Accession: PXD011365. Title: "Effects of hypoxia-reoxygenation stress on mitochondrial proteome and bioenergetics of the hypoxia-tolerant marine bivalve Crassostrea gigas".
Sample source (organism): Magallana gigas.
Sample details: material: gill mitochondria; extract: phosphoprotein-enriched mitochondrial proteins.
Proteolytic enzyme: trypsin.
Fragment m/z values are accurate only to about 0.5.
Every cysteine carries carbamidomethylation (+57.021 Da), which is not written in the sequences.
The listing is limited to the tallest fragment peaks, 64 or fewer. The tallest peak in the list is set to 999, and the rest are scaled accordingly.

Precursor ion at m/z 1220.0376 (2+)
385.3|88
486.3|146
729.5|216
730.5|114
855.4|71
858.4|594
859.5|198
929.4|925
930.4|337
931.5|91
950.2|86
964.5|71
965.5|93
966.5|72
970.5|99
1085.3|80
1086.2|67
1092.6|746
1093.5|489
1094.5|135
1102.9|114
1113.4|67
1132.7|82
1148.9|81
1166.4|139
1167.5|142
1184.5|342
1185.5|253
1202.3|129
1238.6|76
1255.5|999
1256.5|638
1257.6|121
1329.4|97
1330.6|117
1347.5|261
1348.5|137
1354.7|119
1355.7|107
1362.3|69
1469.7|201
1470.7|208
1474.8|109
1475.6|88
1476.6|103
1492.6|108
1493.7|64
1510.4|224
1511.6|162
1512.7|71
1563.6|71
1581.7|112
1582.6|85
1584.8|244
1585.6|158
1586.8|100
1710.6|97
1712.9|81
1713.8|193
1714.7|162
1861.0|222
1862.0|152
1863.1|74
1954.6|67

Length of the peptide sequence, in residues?
It has 20 residues.

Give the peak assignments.
385.3 y3; 486.3 y4; 729.5 y6; 730.5 y6 iso1; 855.4 b7; 858.4 y7; 859.5 y7 iso1; 929.4 y8; 930.4 y8 iso1; 970.5 b8; 1085.3 b9; 1086.2 b9 iso1; 1092.6 y9; 1093.5 y9 iso1; 1102.9 y18 2+; 1166.4 b10-H2O; 1167.5 b10-NH3; 1184.5 b10; 1185.5 b10 iso1; 1238.6 y10-NH3; 1255.5 y10; 1256.5 y10 iso1; 1330.6 b11-NH3; 1347.5 b11; 1348.5 b11 iso1; 1354.7 y11; 1355.7 y11 iso1; 1469.7 y12; 1470.7 y12 iso1; 1492.6 b12-H2O; 1563.6 b13-H2O; 1581.7 b13; 1582.6 b13 iso1; 1584.8 y13; 1585.6 y13 iso1; 1710.6 b14; 1713.8 y14; 1714.7 y14 iso1

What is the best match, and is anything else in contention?
AYSQEFEDDVYYAENETPLR
Certainty: firm, 99%

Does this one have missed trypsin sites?
It has none.

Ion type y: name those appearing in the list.
y3, y4, y6, y7, y8, y9, y10, y11, y12, y13, y14 and y18.

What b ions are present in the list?
b7, b8, b9, b10, b11, b13 and b14.